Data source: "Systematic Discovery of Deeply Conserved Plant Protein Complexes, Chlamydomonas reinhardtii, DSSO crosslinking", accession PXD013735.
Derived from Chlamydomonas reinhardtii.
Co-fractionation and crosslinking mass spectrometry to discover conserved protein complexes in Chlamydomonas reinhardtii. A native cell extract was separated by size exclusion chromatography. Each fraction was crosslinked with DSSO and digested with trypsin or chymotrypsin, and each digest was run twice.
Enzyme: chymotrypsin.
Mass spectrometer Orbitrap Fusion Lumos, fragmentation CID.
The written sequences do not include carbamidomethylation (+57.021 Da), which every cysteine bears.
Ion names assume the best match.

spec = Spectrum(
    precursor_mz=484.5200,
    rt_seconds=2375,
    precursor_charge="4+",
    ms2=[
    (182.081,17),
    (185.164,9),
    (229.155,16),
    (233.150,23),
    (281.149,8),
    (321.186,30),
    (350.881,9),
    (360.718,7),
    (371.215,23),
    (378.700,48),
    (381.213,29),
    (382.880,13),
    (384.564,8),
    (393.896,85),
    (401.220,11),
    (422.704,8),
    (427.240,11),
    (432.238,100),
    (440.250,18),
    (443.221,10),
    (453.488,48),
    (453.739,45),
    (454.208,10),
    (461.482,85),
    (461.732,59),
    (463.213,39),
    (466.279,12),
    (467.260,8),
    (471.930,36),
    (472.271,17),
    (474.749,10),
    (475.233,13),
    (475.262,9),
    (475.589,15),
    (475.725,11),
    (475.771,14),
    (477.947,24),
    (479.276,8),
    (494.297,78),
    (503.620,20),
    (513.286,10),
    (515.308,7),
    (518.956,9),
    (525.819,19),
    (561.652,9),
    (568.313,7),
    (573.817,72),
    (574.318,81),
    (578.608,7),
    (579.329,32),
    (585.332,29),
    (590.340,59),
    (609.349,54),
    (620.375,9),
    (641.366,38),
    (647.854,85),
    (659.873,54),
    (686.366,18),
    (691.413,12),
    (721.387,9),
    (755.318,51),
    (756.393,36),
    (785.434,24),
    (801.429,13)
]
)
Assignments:
- y1, 182.081
- y5^2, 321.186
- b10^3, 350.881
- y6^2, 378.700
- y3, 381.213
- b11^3, 393.896
- b12^3, 432.238
- int(KDVP), 440.250
- y7^2, 443.221
- y4, 494.297
- b14^3, 518.956
- b10^2, 525.819
- b15^3, 561.652
- b16^3, 585.332
- b11^2, 590.340
- y5, 641.366
- b12^2, 647.854
- b13^2, 721.387
- y6, 756.393
Shortlist:
#1 KPKSVKDVPAEDFIKAY, strong
Monoisotopic mass: 1934.0513 Da
Precursor error: -0.2 ppm
Protein match: Small ribosomal subunit protein eS19 (CHLRE_02g106600v5, A8I403)
Residues: 5-21
Species: Chlamydomonas reinhardtii
Order not fixed by the main ion series: K1-A10